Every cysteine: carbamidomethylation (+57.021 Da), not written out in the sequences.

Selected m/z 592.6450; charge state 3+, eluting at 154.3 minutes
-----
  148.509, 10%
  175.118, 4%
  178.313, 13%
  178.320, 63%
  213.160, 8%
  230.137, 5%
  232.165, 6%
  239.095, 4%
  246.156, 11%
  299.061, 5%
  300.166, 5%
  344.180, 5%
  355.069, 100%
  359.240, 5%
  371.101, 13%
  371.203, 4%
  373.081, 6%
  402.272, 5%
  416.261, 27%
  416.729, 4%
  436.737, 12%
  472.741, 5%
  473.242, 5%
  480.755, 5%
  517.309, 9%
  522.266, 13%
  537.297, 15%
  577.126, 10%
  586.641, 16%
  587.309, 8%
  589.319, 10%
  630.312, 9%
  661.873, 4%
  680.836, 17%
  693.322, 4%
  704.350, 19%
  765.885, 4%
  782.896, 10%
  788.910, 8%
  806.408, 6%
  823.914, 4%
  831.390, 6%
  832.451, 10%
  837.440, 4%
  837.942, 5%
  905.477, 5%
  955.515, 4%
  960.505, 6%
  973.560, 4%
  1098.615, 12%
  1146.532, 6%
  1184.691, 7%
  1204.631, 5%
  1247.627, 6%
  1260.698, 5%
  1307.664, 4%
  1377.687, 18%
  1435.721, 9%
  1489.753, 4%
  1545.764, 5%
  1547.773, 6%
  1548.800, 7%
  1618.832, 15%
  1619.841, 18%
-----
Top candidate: ITEVECVISDLTGIAR
ID confidence: almost certain, 99%
Modifications: only the fixed ones | Elemental formula: C75H130N20O27S | Calculated monoisotopic mass: 1774.9135 Da | Backbone bonds with an ion: 12 of 15
Marked peaks:
y1 175.12
z2 230.14
c2 232.17
y2 246.16
b3 344.18
y3 359.24
y4 416.26
y8++ 416.73
y5 517.31
p-H2O+++ 586.64
c5 589.32
z15++ 823.91
b7 831.39
y8 832.45
b10 1146.53
y11 1204.63
c12 1377.69
z14 1545.76
c15 1618.83
c15 M+1 1619.84

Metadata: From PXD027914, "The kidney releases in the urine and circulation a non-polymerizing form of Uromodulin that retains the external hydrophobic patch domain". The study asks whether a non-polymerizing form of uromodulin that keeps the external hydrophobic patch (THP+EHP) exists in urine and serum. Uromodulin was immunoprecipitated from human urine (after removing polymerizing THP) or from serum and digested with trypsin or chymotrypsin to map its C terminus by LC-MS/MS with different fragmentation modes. Recorded for this sample: organism: Homo sapiens; method: Orbitrap Fusion Lumos, trypsin digest, EThcD. For digestion, trypsin was used. The peptide ions were fragmented by EThcD.